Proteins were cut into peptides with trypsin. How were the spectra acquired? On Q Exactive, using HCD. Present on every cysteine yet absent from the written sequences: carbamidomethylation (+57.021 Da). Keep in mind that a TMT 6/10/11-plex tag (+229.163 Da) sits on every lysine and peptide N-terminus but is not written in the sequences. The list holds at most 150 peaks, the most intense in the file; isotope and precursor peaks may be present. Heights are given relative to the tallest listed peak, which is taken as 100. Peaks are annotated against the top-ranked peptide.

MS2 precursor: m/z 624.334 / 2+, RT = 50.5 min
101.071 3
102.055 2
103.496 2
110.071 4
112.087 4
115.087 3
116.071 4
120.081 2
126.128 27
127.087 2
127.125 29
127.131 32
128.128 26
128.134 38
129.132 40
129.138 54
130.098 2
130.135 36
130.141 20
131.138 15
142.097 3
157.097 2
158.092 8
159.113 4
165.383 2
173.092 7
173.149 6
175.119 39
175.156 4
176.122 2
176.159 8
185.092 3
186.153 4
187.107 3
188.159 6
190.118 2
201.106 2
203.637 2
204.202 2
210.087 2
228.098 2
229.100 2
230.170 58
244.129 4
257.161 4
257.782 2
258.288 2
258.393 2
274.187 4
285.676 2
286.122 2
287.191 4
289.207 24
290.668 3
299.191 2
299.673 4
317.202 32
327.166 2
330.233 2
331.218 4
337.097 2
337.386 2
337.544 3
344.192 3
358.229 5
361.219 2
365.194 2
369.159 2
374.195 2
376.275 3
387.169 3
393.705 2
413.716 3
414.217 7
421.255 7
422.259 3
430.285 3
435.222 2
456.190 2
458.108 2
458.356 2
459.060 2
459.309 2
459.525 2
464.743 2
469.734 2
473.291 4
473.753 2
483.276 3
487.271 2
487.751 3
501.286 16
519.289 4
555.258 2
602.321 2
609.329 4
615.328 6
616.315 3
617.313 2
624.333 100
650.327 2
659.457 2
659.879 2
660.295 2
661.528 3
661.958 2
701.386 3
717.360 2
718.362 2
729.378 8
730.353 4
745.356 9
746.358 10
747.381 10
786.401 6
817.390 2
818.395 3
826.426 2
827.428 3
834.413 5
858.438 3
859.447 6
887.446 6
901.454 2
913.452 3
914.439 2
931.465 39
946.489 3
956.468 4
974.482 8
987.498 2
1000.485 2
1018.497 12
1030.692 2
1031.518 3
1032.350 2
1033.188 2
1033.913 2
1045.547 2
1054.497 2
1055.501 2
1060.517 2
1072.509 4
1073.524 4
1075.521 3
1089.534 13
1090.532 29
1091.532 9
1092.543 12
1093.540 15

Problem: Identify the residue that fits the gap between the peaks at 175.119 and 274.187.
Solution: The residue mass of valine (V) is 99.068, which matches the gap of 99.068.

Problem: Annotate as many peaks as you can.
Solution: 175.119: y(1); 274.187: y(2); 361.219: y(3); 519.289: y(5); 650.327: y(6); 747.381: y(7); 374.195: y(7)^2+; 834.413: y(8); 931.465: y(9); 317.202: b(1); 501.286: b(3); 729.378: b(5); 786.401: b(6); 887.446: b(7); 974.482: b(8); 158.092: y(1)-NH3; 257.161: y(2)-NH3; 344.192: y(3)-NH3; 730.353: y(7)-NH3; 817.390: y(8)-NH3; 913.452: y(9)-H2O; 914.439: y(9)-NH3; 483.276: b(3)-H2O; 956.468: b(8)-H2O; 289.207: a(1); 473.291: a(3); 701.386: a(5); 946.489: a(8); 615.328: precursor-H2O^2+; 624.333: precursor^2+; 286.122: int. PMG; 387.169: int. PMGT; 112.087: R-NH3 immonium; 230.170: intact tag; 126.128: reporter; 127.125: reporter; 127.131: reporter; 128.128: reporter; 128.134: reporter; 129.132: reporter; 129.138: reporter; 130.135: reporter; 130.141: reporter; 131.138: reporter; 176.122: y(1) M+1

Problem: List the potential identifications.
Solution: SPSPMGTSVR
ID confidence: confident

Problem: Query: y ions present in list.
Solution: y1, y2, y3, y5, y6, y7, y8 and y9.

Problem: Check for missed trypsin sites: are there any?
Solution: None present.

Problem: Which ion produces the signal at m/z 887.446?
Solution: Identity of m/z 887.446: b(7) - the first 7 residues (SPSPMGT), charge 1+.